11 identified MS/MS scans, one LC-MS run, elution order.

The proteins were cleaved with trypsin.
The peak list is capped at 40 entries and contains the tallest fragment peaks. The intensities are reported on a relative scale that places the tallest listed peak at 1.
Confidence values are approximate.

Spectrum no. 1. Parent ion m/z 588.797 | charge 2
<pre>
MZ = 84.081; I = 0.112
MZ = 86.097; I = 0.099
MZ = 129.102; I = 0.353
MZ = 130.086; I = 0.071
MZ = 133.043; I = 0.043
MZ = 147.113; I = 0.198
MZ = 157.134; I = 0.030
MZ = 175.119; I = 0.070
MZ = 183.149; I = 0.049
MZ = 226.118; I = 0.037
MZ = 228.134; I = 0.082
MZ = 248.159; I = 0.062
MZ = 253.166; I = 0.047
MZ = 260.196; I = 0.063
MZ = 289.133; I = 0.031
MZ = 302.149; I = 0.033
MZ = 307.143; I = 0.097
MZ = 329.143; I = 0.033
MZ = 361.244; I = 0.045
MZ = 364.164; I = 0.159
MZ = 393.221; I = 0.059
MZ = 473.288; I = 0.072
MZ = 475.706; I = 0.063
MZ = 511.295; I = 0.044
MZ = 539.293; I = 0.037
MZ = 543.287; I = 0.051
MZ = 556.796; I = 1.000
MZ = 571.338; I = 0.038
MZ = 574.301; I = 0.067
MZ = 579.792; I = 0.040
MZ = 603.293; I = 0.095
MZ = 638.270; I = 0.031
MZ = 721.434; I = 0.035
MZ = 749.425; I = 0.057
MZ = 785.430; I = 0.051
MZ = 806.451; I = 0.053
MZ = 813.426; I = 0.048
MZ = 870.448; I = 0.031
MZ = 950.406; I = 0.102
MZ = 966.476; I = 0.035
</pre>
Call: IREGM(ox)PIGC(cam)K (fairly high, 90%)
Fragment matches: {"y1+": 147.113, "y2+": 307.143, "y3+": 364.164, "y5+": 574.301, "b5+": 603.293, "b5++": 302.149, "b7+": 813.426, "b8+": 870.448, "y1-H2O+": 129.102, "y1-NH3+": 130.086, "y2-H2O+": 289.133, "b2-NH3+": 253.166, "b5-CH4SO+": 539.293, "b7-CH4SO+": 749.425, "b8-CH4SO+": 806.451, "b9-CH4SO+": 966.476, "a7+": 785.430, "precursor-CH4SO++": 556.796, "precursor-H2O++": 579.792, "immonium K-NH3": 84.081, "immonium L/I": 86.097, "immonium C(cam)": 133.043}

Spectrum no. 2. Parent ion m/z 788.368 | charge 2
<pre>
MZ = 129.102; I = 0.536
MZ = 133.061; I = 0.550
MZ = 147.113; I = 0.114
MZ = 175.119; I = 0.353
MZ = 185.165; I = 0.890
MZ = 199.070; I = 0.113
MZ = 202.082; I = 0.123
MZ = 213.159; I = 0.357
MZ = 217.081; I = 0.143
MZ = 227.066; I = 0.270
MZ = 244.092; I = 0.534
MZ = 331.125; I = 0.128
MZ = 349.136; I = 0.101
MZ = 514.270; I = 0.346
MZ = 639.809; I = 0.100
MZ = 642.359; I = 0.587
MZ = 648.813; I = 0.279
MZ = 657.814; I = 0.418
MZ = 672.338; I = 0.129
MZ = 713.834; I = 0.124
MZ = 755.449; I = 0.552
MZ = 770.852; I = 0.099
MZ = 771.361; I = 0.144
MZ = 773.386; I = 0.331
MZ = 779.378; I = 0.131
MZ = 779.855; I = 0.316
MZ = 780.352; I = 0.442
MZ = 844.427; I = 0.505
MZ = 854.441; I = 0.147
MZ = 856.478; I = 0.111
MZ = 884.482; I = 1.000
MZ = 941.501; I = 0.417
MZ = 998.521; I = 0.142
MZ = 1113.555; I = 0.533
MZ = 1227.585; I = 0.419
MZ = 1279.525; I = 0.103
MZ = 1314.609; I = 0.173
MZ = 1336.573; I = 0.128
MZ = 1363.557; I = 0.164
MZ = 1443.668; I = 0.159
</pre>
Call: IVSRADLEGGDNSEN (high, 99%)
Fragment matches: {"y1+": 133.061, "y3+": 349.136, "y13+": 1363.557, "b2+": 213.159, "b6+": 642.359, "b7+": 755.449, "b8+": 884.482, "b9+": 941.501, "b10+": 998.521, "b11+": 1113.555, "b12+": 1227.585, "b13+": 1314.609, "b13++": 657.814, "b14+": 1443.668, "y2-H2O+": 244.092, "y3-H2O+": 331.125, "b13-H2O++": 648.813, "b14-NH3++": 713.834, "a2+": 185.165, "precursor-NH3++": 779.855, "int(SE-H2O)": 199.070, "int(NS)": 202.082, "int(SE)": 217.081, "precursor-NH3++ iso1": 780.352}

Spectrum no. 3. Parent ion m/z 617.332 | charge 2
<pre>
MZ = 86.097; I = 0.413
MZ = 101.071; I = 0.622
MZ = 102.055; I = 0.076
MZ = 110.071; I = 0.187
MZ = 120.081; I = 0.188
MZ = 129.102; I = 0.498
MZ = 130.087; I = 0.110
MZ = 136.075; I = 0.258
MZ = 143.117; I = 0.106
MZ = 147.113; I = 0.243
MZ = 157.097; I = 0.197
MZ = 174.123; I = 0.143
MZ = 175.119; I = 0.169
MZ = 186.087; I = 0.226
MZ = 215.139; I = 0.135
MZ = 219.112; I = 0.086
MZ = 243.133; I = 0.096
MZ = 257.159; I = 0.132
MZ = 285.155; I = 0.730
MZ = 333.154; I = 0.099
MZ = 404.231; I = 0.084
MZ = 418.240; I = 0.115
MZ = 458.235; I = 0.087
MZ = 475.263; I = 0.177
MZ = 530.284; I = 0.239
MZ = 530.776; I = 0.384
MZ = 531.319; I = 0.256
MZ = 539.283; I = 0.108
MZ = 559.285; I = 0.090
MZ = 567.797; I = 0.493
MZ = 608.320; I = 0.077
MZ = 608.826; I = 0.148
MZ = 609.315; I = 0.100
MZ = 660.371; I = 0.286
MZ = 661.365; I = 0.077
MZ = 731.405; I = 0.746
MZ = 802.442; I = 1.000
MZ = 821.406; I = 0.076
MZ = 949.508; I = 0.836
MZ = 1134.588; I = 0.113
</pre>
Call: VGQFAAEIRDK (high, 99%)
Fragment matches: {"y1+": 147.113, "y3+": 418.240, "y4+": 531.319, "y5+": 660.371, "y6+": 731.405, "y7+": 802.442, "y8+": 949.508, "y8++": 475.263, "y9++": 539.283, "y10+": 1134.588, "y10++": 567.797, "b2+": 157.097, "b3+": 285.155, "y1-NH3+": 130.087, "y9-H2O++": 530.284, "y9-NH3++": 530.776, "y10-NH3++": 559.285, "a2+": 129.102, "a3+": 257.159, "int(GQ)": 186.087, "int(EI-CO)": 215.139, "int(FA)": 219.112, "int(EI)": 243.133, "int(GQF)": 333.154, "immonium L/I": 86.097, "immonium Q": 101.071, "immonium E": 102.055, "immonium F": 120.081}

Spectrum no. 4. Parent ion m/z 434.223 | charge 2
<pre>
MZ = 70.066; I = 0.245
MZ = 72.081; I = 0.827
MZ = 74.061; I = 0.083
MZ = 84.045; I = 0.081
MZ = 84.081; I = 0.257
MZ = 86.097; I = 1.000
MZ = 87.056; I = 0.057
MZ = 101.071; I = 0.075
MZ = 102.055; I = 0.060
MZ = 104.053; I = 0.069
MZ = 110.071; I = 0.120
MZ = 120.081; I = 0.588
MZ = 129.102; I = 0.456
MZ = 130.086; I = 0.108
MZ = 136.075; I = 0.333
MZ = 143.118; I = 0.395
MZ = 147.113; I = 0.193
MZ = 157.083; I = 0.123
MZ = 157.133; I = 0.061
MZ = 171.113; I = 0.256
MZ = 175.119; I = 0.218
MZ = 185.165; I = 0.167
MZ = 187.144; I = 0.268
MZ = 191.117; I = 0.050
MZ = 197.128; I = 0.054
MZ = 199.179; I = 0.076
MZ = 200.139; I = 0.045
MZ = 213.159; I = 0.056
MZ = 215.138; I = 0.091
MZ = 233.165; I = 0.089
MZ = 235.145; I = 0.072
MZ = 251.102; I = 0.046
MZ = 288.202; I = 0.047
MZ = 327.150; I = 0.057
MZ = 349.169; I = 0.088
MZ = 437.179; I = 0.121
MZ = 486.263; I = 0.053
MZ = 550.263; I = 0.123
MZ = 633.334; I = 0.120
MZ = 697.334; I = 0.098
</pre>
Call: VAFIM(ox)DR (fairly high, 95%)
Fragment matches: {"y1+": 175.119, "y3+": 437.179, "y4+": 550.263, "y5+": 697.334, "y5++": 349.169, "b2+": 171.113, "y4-CH4SO+": 486.263, "y5-CH4SO+": 633.334, "a2+": 143.118, "immonium V": 72.081, "immonium L/I": 86.097, "immonium M": 104.053, "immonium F": 120.081}

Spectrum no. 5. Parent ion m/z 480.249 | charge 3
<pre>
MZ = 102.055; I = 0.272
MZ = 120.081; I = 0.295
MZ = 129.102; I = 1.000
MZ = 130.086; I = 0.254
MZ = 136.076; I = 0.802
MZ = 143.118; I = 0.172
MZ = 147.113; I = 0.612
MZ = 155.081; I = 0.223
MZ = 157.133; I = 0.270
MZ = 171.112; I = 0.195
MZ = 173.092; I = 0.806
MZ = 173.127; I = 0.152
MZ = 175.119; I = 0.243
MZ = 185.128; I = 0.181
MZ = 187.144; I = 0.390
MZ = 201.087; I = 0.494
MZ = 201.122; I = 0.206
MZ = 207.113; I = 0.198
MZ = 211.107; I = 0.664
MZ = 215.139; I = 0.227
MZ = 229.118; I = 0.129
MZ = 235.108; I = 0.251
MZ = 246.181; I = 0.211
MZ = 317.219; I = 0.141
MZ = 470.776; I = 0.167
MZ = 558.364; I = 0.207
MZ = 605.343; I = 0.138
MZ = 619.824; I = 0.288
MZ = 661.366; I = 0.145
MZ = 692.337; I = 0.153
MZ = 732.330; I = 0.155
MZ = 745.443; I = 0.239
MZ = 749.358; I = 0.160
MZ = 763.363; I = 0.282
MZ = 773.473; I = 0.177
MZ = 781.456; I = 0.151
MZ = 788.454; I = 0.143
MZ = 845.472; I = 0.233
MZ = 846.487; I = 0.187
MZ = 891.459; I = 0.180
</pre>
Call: AEAYLKEAGMEVK (fairly high, 90%)
Fragment matches: {"y1+": 147.113, "y2+": 246.181, "y7+": 763.363, "y8+": 891.459, "y11++": 619.824, "b2+": 201.087, "y1-H2O+": 129.102, "y1-NH3+": 130.086, "a2+": 173.092, "immonium E": 102.055, "immonium Y": 136.076}

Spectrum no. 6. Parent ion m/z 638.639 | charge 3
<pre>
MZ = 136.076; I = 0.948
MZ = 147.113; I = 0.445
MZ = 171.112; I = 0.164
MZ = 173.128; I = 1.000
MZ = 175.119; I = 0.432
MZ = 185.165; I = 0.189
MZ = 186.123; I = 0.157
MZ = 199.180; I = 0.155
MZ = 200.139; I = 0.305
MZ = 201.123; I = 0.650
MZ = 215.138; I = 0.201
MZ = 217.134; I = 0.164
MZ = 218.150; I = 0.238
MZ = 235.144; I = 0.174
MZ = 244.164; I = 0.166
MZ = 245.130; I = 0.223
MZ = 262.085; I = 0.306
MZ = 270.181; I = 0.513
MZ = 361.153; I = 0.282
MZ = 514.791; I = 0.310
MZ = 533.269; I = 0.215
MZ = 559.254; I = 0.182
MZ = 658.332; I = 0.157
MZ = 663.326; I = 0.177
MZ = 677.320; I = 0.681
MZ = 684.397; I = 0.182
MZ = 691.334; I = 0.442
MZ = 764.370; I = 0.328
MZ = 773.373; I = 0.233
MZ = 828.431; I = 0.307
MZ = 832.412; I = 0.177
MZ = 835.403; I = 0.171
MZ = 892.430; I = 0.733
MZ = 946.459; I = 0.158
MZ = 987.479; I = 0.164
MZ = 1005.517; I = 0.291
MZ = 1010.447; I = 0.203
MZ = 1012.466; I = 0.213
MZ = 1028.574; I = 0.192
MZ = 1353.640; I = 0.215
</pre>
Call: SLM(ox)NVPFVTGDKEM(ox)DAK (fairly high, 90%)
Fragment matches: {"y1+": 147.113, "y2+": 218.150, "y9+": 1010.447, "y12+": 1353.640, "y12++": 677.320, "b2+": 201.123, "b9+": 1005.517, "y2-H2O+": 200.139, "a2+": 173.128, "int(M(ox)NV)": 361.153}

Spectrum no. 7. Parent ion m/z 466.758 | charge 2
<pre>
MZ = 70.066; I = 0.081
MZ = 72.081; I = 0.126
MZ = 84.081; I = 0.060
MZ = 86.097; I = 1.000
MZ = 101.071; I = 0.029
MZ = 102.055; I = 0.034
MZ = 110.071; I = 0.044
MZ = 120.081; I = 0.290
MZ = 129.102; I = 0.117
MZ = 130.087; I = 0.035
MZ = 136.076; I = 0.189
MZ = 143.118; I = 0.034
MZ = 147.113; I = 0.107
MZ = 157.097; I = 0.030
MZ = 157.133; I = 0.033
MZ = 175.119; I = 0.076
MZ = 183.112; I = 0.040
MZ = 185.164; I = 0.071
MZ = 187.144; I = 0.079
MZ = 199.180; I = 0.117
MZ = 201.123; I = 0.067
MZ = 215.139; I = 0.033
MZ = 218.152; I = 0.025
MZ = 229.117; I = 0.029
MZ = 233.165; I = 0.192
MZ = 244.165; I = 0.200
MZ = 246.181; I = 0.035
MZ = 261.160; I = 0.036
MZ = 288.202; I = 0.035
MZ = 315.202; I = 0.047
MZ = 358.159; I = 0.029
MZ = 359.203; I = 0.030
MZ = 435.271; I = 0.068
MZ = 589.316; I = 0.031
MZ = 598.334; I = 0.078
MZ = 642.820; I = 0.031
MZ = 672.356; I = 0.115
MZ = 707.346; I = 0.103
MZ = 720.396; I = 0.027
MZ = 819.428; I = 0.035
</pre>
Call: LFDEIAPK (high, 99%)
Fragment matches: {"y1+": 147.113, "y2+": 244.165, "y3+": 315.202, "y6+": 672.356, "y7+": 819.428, "b2+": 261.160, "y1-H2O+": 129.102, "y1-NH3+": 130.087, "a2+": 233.165, "int(DEI)": 358.159, "immonium P": 70.066, "immonium K-NH3": 84.081, "immonium L/I": 86.097, "immonium E": 102.055, "immonium F": 120.081}

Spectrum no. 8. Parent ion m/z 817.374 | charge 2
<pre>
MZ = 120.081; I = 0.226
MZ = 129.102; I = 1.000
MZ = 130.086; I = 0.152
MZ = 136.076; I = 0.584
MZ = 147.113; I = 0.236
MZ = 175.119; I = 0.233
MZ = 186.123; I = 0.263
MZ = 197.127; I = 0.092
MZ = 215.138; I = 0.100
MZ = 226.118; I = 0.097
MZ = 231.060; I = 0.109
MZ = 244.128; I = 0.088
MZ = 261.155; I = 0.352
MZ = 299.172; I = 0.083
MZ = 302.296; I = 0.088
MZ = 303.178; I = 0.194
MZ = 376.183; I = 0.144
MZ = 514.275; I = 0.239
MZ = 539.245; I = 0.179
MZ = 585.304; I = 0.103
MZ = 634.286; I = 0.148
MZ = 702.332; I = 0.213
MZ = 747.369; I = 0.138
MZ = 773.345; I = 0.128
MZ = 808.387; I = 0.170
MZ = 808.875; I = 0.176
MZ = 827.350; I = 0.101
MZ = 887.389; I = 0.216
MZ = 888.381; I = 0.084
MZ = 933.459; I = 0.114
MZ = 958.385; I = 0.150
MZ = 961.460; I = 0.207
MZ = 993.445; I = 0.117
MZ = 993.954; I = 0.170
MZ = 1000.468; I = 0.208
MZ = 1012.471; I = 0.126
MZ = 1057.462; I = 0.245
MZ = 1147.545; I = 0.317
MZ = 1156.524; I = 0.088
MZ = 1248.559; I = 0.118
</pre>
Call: DDAGKFLNAYYDNK (fairly high, 90%)
Fragment matches: {"y1+": 147.113, "y2+": 261.155, "y3+": 376.183, "y4+": 539.245, "y6+": 773.345, "y7+": 887.389, "y8+": 1000.468, "y9+": 1147.545, "b2+": 231.060, "b6+": 634.286, "b7+": 747.369, "y1-H2O+": 129.102, "y1-NH3+": 130.086, "y2-NH3+": 244.128, "precursor-NH3++": 808.875, "int(GK)": 186.123, "int(LNA)": 299.172, "immonium F": 120.081, "immonium Y": 136.076}

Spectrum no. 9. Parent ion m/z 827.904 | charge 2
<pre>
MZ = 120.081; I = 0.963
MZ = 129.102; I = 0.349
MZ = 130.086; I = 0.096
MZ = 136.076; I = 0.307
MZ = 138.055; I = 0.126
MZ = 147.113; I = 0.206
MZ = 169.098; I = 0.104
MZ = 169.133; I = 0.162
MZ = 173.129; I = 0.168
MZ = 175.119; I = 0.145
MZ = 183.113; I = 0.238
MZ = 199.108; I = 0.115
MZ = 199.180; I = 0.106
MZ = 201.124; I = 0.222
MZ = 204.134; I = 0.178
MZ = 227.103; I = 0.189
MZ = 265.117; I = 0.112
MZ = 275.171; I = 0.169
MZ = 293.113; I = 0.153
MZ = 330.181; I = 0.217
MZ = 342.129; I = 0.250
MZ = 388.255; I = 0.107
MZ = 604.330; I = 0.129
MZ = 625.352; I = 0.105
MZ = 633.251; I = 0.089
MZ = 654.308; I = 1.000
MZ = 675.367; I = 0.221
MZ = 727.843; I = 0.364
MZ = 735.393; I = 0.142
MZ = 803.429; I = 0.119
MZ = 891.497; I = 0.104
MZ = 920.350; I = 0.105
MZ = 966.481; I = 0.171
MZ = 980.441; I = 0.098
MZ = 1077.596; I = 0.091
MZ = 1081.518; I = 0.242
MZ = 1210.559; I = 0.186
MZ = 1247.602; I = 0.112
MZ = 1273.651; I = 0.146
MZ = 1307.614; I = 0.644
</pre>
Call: VTFPEDYQATDLAGK (high, 99%)
Fragment matches: {"y1+": 147.113, "y2+": 204.134, "y3+": 275.171, "y4+": 388.255, "y6+": 604.330, "y7+": 675.367, "y8+": 803.429, "y9+": 966.481, "y10+": 1081.518, "y11+": 1210.559, "y12+": 1307.614, "y12++": 654.308, "y13++": 727.843, "b2+": 201.124, "b8+": 980.441, "y1-H2O+": 129.102, "y1-NH3+": 130.086, "b2-H2O+": 183.113, "b3-H2O+": 330.181, "a2+": 173.129, "int(PE-CO)": 199.108, "int(PE)": 227.103, "int(PED)": 342.129, "int(PEDYQ)": 633.251, "immonium F": 120.081, "immonium Y": 136.076}

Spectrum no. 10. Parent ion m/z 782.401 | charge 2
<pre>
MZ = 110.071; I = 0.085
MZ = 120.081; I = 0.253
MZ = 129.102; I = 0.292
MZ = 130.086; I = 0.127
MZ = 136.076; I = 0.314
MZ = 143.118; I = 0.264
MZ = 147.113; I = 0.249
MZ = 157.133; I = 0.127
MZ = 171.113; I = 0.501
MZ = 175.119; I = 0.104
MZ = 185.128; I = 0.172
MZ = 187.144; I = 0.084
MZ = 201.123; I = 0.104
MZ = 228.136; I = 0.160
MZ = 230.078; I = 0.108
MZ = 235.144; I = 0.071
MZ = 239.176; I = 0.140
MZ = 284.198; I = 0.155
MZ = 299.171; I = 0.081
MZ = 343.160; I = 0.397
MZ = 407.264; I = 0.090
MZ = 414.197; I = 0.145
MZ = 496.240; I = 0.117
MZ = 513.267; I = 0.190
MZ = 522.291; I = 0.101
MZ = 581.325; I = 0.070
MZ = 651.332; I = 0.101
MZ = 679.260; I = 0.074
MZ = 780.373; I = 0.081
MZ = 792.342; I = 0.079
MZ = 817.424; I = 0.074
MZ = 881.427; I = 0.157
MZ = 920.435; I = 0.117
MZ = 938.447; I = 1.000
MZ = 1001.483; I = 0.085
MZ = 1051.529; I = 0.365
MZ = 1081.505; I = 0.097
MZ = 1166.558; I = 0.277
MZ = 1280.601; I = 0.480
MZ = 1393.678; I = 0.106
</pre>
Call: VAINDIGTEEDFIK (high, 99%)
Fragment matches: {"y1+": 147.113, "y3+": 407.264, "y4+": 522.291, "y5+": 651.332, "y6+": 780.373, "y7+": 881.427, "y8+": 938.447, "y9+": 1051.529, "y10+": 1166.558, "y11+": 1280.601, "y12+": 1393.678, "b2+": 171.113, "b3+": 284.198, "b5+": 513.267, "y1-H2O+": 129.102, "y1-NH3+": 130.086, "y8-H2O+": 920.435, "b5-NH3+": 496.240, "a2+": 143.118, "int(AI-CO)": 157.133, "int(AI)": 185.128, "int(IN)": 228.136, "int(ND)": 230.078, "int(AIN)": 299.171, "int(IND)": 343.160, "int(AIND)": 414.197, "immonium F": 120.081}

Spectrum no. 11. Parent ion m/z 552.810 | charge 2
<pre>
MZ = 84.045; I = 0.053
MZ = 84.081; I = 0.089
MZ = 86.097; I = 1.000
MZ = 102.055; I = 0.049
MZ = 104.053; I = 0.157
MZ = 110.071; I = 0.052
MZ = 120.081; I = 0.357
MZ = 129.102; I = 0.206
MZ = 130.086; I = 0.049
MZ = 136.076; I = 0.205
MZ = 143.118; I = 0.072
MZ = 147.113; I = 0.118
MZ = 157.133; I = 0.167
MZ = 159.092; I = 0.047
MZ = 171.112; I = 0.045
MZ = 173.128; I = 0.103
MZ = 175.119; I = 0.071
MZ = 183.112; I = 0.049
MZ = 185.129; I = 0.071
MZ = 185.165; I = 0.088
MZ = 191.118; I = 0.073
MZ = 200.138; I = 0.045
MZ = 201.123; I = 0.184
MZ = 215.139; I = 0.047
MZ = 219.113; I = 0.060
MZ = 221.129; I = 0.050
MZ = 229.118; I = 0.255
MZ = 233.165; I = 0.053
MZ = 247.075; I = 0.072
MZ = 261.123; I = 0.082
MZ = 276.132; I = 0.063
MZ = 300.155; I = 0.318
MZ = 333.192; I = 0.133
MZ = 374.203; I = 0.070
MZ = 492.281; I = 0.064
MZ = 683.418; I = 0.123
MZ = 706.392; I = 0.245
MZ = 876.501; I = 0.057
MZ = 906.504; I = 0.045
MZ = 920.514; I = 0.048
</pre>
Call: LDAVPYIWK (fairly high, 95%)
Fragment matches: {"y1+": 147.113, "y2+": 333.192, "y5+": 706.392, "y7+": 876.501, "b2+": 229.118, "b3+": 300.155, "y1-H2O+": 129.102, "y1-NH3+": 130.086, "a2+": 201.123, "int(AV-CO)": 143.118, "int(AV)": 171.112, "int(PY)": 261.123, "immonium K-NH3": 84.081, "immonium L/I": 86.097, "immonium Y": 136.076, "immonium W": 159.092}